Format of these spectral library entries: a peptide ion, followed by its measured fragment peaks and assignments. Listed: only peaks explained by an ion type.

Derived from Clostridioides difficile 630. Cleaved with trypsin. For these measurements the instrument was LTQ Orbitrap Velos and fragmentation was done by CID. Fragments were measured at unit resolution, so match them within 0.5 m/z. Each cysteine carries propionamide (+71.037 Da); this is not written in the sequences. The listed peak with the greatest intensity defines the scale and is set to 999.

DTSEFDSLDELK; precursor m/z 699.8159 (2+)
<pre>
> 415.10 (162) (b4-18)
> 433.21 (100) (b4)
> 504.33 (233) (y4)
> 562.33 (78) (b5-18)
> 580.28 (175) (b5)
> 582.84 (282) (y10-18^2)
> 591.85 (336) (y10^2)
> 617.34 (142) (y5)
> 642.43 (133) (y11^2)
> 704.42 (64) (y6)
> 819.42 (732) (y7)
> 820.51 (88) (y7 13C)
> 895.45 (156) (b8)
> 966.51 (999) (y8)
> 967.56 (111) (y8 13C)
> 1010.43 (70) (b9)
> 1095.60 (213) (y9)
> 1121.52 (64) (b10-18)
> 1139.57 (93) (b10)
> 1182.64 (398) (y10)
> 1183.65 (77) (y10 13C)
> 1234.50 (68) (b11-18)
> 1252.63 (153) (b11)
</pre>
Estimated probability: 99%

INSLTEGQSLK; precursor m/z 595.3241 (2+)
<pre>
> 211.15 (25) (b2-17)
> 228.14 (69) (b2)
> 297.19 (41) (b3-18)
> 315.21 (57) (b3)
> 347.30 (49) (y3)
> 410.30 (45) (b4-18)
> 428.27 (32) (b4)
> 472.87 (90) (y9-18^2)
> 511.39 (34) (b5-18)
> 529.49 (62) (b5)
> 532.37 (119) (y5)
> 533.37 (29) (y5 13C)
> 586.51 (999) (prec-18^2)
> 640.46 (30) (b6-18)
> 658.39 (31) (b6)
> 661.43 (124) (y6)
> 662.43 (29) (y6 13C)
> 762.44 (380) (y7)
> 763.50 (62) (y7 13C)
> 843.59 (26) (b8)
> 875.61 (92) (y8)
> 944.63 (62) (y9-18)
> 962.61 (350) (y9)
> 963.59 (74) (y9 13C)
> 1043.66 (22) (b10)
</pre>
Estimated probability: 99%